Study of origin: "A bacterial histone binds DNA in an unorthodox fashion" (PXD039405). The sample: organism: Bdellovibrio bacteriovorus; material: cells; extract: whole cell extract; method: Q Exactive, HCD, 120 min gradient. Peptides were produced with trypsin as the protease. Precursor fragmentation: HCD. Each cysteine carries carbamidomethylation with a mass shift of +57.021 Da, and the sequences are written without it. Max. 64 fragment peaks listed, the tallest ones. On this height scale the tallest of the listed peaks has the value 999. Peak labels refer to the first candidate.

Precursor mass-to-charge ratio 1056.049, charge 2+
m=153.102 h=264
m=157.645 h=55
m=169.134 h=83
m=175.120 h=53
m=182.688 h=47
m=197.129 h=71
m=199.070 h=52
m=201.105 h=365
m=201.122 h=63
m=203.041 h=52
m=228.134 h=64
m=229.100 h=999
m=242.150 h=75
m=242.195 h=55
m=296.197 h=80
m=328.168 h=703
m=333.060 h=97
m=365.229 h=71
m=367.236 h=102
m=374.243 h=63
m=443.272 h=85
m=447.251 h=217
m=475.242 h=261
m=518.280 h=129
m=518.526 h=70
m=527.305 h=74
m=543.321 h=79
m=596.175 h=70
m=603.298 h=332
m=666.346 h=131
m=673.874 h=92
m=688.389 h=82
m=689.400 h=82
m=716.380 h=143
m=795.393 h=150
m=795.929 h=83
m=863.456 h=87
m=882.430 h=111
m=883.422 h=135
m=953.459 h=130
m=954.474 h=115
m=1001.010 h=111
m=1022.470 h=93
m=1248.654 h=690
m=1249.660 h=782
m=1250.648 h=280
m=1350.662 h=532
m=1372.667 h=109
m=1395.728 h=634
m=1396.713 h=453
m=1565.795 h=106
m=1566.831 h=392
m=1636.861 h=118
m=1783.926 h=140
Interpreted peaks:
374.24: y3 +NLK
666.35: y5 +YE
795.39: y6 +E
882.43: y7 +S
953.46: y8 +A
1248.65: y11 +PVV
1395.73: y12 +F
1565.80: y14 +GI
1636.86: y15 +A
1783.93: y16 +F
229.10: b2 +PM
328.17: b3 +V
475.24: b4 +F
603.30: b6 +AG
716.38: b7 +I
863.46: b8 +F
201.11: a2
688.39: a7
169.13: internal PV-CO
197.13: internal PV
228.13: internal NL
242.15: internal AGI
296.20: internal PVV
367.24: internal PVVA
1249.66: y11 iso1
Proposed sequence: PMVFAGIFPVVASEYENLK - almost certain
Molecular formula: C100H151N21O27S
Share of listed intensity explained: 62%
Cleavages seen: 12 of 18
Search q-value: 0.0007
Protein: Elongation factor 4 (lepA, P60930)
Position in protein: 295-313
Order not fixed by the main ion series: P1-M2, P9-V11, Y15-E16, N17-K19